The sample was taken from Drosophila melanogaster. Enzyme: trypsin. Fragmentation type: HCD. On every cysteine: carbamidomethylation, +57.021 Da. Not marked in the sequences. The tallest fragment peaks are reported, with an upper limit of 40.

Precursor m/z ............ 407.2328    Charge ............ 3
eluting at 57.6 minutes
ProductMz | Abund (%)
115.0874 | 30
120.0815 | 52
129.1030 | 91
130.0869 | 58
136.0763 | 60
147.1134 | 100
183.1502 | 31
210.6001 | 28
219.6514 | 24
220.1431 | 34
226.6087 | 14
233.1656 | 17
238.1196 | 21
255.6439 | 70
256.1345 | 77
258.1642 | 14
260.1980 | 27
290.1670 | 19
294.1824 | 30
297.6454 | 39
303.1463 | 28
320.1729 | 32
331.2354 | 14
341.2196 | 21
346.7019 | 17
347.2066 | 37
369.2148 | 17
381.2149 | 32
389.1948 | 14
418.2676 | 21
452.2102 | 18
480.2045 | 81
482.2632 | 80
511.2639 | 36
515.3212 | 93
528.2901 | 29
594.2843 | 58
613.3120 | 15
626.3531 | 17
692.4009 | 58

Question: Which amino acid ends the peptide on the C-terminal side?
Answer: Lysine, i.e. K.

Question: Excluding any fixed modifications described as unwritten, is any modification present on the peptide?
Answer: No.

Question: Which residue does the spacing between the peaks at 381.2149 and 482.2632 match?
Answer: Gap 101.0483: threonine (T), residue mass 101.0477.

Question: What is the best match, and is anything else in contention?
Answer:
#1 QKRDPITSFK (almost certain)

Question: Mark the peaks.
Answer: 147.1134 -> y1; 129.1030 -> y1-H2O; 482.2632 -> y4; 256.1345 -> b4-NH3²⁺; 255.6439 -> b4-H2O²⁺; 692.4009 -> y6; 130.0869 -> y1-NH3; 120.0815 -> immonium F; 511.2639 -> b4-NH3; 381.2149 -> y3; 294.1824 -> y2; 528.2901 -> b4; 346.7019 -> y6²⁺
Likely also present: YRCPQPSALK, charge 3, m/z 407.22; its peaks: 260.1980 -> y2; 320.1729 -> b2; 331.2354 -> y3; 418.2676 -> y4; 480.2045 -> b3; 515.3212 -> y5